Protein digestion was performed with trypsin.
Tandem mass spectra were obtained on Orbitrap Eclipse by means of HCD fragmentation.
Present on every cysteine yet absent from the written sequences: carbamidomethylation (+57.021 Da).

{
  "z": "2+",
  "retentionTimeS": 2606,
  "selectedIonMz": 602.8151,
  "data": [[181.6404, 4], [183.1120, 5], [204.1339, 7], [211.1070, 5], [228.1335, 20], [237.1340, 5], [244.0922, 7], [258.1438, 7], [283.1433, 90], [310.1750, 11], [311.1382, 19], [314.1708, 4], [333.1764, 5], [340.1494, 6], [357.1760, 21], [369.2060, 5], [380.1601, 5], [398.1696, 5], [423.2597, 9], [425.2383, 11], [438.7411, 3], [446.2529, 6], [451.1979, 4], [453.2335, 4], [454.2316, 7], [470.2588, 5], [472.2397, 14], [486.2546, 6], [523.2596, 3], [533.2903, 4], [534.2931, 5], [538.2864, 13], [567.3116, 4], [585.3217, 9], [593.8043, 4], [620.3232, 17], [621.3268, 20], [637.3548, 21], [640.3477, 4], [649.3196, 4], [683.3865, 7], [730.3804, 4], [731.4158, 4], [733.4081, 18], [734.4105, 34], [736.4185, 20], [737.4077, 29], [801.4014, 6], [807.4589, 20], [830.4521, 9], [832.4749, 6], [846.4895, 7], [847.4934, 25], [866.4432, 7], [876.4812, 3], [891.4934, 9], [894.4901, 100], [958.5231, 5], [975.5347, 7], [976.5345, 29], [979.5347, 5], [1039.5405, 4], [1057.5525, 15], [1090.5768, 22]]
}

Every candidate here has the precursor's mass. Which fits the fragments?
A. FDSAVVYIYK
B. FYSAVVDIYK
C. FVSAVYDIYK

B. Matching b and y ions: 3 for A, 10 for B and 4 for C.

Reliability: very high
Peak labels:
* 258.1438 = int SAV
* 283.1433 = a2
* 310.1750 = y2
* 311.1382 = b2
* 314.1708 = int VVD
* 380.1601 = b3-H2O
* 398.1696 = b3
* 423.2597 = y3
* 438.7411 = y8-H2O(2+)
* 451.1979 = b4-H2O
* 538.2864 = y4
* 593.8043 = prec-H2O(2+)
* 620.3232 = y5-NH3
* 637.3548 = y5
* 736.4185 = y6
* 807.4589 = y7
* 876.4812 = y8-H2O
* 894.4901 = y8
* 1039.5405 = y9-H2O
* 1057.5525 = y9
Likely co-fragmented peptide: VHVALYFIEPTGHGLR, charge 3, m/z 603.66; its peaks: b2 237.1340, y6 640.3477, b6 683.3865, y7 737.4077, b7 830.4521, y8 866.4432, y9 979.5347